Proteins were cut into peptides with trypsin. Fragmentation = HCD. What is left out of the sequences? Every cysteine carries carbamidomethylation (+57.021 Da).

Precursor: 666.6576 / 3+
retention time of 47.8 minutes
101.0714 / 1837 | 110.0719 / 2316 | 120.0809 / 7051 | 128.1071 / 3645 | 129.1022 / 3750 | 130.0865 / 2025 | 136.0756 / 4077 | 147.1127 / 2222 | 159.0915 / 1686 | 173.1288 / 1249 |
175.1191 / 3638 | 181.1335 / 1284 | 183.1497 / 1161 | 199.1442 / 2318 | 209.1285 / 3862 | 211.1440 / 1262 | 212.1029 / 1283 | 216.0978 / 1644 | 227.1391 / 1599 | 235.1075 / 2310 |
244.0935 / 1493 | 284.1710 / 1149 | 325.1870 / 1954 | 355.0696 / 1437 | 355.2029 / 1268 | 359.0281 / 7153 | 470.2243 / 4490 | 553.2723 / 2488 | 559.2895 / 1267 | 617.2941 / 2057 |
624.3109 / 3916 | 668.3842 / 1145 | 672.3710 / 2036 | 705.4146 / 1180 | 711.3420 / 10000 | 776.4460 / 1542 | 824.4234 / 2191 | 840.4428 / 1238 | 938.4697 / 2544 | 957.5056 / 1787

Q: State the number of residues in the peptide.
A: Peptide length = 17 residues.

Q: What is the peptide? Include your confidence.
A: {"(+42.01)-LAQDFLDSQNLSAYNTR": "high, 99%"}

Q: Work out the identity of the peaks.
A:
m/z 101.0714: Q immonium
m/z 120.0809: F immonium
m/z 128.1071: a1
m/z 136.0756: Y immonium
m/z 175.1191: y1
m/z 199.1442: a2
m/z 209.1285: b2-H2O
m/z 216.0978: int. SQ
m/z 227.1391: b2
m/z 235.1075: int. AY
m/z 244.0935: int. QD
m/z 470.2243: b4
m/z 553.2723: y4
m/z 617.2941: b5
m/z 624.3109: y5
m/z 711.3420: y6
m/z 824.4234: y7
m/z 938.4697: y8

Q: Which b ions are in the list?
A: b2, b4 and b5.

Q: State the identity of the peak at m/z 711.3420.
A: The peak at m/z 711.3420 is y6: the last 6 residues (SAYNTR), charge 1+.

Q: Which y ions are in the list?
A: y1, y4, y5, y6, y7 and y8.

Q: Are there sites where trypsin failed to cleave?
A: None present.